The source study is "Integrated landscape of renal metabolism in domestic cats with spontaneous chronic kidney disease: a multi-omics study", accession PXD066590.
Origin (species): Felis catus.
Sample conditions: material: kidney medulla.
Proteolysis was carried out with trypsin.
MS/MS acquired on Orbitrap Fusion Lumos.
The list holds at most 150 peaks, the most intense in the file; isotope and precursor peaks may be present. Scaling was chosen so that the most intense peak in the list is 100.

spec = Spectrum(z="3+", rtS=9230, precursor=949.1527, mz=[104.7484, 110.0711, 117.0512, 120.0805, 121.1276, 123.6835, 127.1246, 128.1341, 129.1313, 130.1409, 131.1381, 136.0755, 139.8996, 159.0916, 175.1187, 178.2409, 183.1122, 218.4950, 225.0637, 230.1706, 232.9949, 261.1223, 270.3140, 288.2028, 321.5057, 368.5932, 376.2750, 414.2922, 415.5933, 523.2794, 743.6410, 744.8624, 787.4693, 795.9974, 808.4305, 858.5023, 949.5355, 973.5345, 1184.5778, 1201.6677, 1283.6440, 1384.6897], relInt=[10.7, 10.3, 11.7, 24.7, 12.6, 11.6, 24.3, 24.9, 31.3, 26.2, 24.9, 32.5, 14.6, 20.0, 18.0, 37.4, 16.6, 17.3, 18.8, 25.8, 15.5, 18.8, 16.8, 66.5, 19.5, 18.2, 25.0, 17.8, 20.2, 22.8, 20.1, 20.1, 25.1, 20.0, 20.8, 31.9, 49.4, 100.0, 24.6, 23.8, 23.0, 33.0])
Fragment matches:
973.5345 b7
288.2028 y2
1384.6897 y11
136.0755 imm(Y)
858.5023 b6
129.1313 reporter
130.1409 reporter
230.1706 whole tag
787.4693 b5
128.1341 reporter
131.1381 reporter
120.0805 imm(F)
1184.5778 y9
127.1246 reporter
1283.6440 y10
261.1223 internal PY
175.1187 y1
First choice: K(tmt)GIC(cam)VADPYEVTVMQDFFIDLR
Match confidence: 75%
Other contenders: (tmt)-KGIC(cam)VADPYEVTVMQDFFIDLR (prob. 15%)
Too few site-determining ions to place the modification firmly.
Observed mass: 2844.436 Da